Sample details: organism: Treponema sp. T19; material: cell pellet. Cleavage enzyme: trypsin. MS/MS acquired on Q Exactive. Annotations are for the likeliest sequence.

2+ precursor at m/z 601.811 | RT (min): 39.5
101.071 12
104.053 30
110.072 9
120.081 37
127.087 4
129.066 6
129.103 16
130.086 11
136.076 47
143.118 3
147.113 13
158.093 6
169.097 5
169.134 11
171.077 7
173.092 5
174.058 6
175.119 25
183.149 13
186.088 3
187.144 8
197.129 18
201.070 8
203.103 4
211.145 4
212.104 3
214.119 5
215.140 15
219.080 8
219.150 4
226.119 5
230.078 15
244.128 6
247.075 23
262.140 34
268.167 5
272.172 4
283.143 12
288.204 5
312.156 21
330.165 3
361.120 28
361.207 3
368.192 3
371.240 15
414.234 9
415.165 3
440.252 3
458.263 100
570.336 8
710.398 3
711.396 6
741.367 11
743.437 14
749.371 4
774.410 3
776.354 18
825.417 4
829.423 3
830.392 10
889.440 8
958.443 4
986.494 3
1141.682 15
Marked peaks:
- 104.053: M immonium
- 129.103: y1-H2O
- 130.086: y1-NH3
- 147.113: y1
- 219.080: a2
- 244.128: y2-H2O
- 247.075: b2
- 262.140: y2
- 312.156: PVD internal
- 361.120: b3
- 361.207: y3
- 440.252: y4-H2O
- 458.263: y4
- 743.437: y7
Rank 1: MDNVATIPVDK (prob. 99%)
Modified residues: none
Cleavages seen: 7 of 10
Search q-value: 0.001
Protein match: HDOD domain-containing protein (HMPREF9195_00909, A0AA87TF59)
Order not shown by the fragments: M1-D2, A5-I7